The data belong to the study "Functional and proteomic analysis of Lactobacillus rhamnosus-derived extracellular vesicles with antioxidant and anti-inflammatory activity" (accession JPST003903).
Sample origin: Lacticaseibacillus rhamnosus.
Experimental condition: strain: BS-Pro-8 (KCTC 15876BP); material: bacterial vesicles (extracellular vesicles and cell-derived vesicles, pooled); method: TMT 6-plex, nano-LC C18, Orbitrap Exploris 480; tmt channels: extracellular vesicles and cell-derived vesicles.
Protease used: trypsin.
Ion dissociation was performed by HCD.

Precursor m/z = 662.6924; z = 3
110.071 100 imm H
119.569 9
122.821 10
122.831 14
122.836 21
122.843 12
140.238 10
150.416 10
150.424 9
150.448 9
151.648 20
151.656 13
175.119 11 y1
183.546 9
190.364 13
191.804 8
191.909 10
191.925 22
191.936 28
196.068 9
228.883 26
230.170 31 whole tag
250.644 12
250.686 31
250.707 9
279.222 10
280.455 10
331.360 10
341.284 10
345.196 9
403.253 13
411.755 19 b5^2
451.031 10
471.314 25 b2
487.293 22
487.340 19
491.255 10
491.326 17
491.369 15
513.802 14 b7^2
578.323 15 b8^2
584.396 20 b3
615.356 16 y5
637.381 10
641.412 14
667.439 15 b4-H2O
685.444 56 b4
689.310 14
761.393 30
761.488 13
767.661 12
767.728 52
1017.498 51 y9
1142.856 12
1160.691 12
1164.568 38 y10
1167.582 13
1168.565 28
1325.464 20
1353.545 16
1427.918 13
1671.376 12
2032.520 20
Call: (+229.16)-QLLTHFGETDNLVNR (near certain, 99%)
Molecular formula: C84[13C]4H141N24[15N]O27
Precursor error: +1.0 ppm
Share of listed intensity explained: 35%
Bonds covered: 9 of 14